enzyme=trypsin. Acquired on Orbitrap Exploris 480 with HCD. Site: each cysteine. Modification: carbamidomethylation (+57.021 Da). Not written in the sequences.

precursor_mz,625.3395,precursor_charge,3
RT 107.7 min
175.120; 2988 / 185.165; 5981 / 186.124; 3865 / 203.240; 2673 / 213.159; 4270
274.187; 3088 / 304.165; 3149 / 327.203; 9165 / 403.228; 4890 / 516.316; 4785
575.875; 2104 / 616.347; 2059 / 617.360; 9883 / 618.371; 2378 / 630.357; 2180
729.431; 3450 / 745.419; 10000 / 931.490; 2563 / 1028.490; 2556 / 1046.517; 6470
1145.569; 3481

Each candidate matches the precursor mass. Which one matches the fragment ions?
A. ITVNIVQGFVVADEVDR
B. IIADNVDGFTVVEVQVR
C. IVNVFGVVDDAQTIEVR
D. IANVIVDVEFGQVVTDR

IVNVFGVVDDAQTIEVR (C). Matching the b and y ions to the spectrum gives 1 for A, 6 for B, 13 for C and 1 for D.

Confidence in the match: high, 99%
Identified fragments: {"y1": 175.120, "a2": 185.165, "b2": 213.159, "y2": 274.187, "int. VFG": 304.165, "b3": 327.203, "y3": 403.228, "y4": 516.316, "y5": 617.360, "b6": 630.357, "b7": 729.431, "y6": 745.419, "y8": 931.490, "y9-H2O": 1028.490, "y9": 1046.517, "y10": 1145.569}